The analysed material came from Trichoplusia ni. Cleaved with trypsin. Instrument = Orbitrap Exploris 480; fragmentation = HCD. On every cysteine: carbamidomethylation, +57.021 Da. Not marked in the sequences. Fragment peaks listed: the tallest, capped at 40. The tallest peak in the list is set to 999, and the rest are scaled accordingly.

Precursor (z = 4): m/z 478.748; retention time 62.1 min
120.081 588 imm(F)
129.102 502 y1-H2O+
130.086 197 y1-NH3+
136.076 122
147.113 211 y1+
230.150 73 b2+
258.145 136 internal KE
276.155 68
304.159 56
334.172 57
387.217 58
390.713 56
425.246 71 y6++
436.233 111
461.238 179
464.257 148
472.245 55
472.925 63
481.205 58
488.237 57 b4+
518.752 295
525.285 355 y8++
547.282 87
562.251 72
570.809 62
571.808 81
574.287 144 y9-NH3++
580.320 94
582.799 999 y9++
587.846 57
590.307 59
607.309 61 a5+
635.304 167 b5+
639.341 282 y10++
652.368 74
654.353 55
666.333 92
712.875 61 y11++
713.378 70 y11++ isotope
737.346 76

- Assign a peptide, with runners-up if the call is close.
  1. TKEEFIDAEGRRWFK (confidence 0.99)

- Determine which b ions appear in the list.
  b2, b4 and b5.

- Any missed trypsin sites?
  Missed cleavages: 3; C-terminal to K2, R11 and R12.